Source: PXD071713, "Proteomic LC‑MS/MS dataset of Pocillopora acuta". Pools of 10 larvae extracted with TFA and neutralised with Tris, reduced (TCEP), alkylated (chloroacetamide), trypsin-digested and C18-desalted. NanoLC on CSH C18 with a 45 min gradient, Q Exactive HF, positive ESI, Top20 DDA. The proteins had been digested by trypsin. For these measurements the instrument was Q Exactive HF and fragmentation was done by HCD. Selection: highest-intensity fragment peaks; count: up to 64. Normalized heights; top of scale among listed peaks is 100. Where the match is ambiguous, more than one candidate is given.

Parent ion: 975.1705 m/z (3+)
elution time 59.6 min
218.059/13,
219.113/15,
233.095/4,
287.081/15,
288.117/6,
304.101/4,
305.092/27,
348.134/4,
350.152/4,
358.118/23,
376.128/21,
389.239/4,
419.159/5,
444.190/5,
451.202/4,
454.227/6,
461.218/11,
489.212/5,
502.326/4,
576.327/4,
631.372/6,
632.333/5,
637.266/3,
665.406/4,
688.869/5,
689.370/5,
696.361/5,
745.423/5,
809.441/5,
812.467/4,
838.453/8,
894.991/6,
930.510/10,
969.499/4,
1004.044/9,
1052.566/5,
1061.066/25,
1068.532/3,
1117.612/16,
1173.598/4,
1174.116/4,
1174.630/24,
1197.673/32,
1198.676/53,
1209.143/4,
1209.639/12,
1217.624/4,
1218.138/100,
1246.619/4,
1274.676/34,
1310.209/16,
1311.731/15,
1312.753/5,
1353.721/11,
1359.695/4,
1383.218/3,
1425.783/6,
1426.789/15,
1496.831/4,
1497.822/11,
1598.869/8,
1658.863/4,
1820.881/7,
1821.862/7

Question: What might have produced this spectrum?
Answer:
1) C(+57.02)GSAISNLNFAIWILGNFGTVEEVRR - confident

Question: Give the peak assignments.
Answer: b(2) at 218.059, int FA at 219.113, b(3)-H2O at 287.081, b(3) at 305.092, a(4) at 348.134, b(4)-H2O at 358.118, b(4) at 376.128, a(5) at 461.218, b(5) at 489.212, y(11)++ at 632.333, y(12)++ at 688.869, y(12)++ M+1 at 689.370, y(14)++ at 838.453, y(15)++ at 894.991, y(16)++ at 930.510, p-NH3+++ at 969.499, y(17)++ at 1004.044, y(18)++ at 1061.066, y(19)++ at 1117.612, y(20)++ at 1174.630, y(21)-H2O++ at 1209.143, y(21)-NH3++ at 1209.639, y(21)++ at 1218.138, y(11)-NH3 at 1246.619, y(22)++ at 1274.676, y(23)++ at 1310.209, y(24)++ at 1353.721, y(12)-NH3 at 1359.695, y(14)-NH3 at 1658.863

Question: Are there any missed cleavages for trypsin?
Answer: Total missed: 1 (after R25).

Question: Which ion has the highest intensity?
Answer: m/z 1218.138 is due to y(21)++, that is, the last 21 residues (SNLNFAIWILGNFGTVEEVRR), charge 2+.